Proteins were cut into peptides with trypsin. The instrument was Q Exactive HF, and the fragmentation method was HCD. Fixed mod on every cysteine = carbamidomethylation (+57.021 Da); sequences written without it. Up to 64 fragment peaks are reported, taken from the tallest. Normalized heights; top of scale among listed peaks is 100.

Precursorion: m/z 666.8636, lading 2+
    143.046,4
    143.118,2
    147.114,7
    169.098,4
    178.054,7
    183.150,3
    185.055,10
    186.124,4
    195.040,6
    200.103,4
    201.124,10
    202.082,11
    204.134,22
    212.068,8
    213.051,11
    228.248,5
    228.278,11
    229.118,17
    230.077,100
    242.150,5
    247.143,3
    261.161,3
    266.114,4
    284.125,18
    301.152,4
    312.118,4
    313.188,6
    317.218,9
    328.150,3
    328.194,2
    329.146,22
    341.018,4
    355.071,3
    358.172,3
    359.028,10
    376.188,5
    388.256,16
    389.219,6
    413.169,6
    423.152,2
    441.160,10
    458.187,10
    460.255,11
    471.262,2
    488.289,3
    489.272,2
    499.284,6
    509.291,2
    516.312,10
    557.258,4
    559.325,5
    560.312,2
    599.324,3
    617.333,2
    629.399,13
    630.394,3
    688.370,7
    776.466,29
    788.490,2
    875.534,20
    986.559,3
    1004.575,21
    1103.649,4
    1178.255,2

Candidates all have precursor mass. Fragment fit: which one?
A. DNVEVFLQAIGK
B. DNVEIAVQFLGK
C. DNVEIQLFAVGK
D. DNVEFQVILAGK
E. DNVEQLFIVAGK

Option: A; peptide: DNVEVFLQAIGK. b and y ion matches: 14 for A, 9 for B, 8 for C, 9 for D and 8 for E.

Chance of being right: 0.99
Marked peaks: b2 at 230.077, y7 at 776.466, y2 at 204.134, b3 at 329.146, y9 at 1004.575, y8 at 875.534, int(VE) at 229.118, y4 at 388.256, y6 at 629.399, a2 at 202.082, int(FLQA) at 460.255, b2-NH3 at 213.051, b4 at 458.187, b4-NH3 at 441.160, y5 at 516.312, int(VE-CO) at 201.124, y3 at 317.218, b2-H2O at 212.068, y1 at 147.114, int(FLQ) at 389.219, int(LQA) at 313.188, y5-NH3 at 499.284, int(LQ) at 242.150, int(EVF) at 376.188, b3-NH3 at 312.118, a3 at 301.152, y10 at 1103.649, y2-H2O at 186.124, b5 at 557.258, int(QA) at 200.103, y9-H2O at 986.559, int(VF) at 247.143, int(FL) at 261.161, int(VFLQ) at 488.289, int(EVFL) at 489.272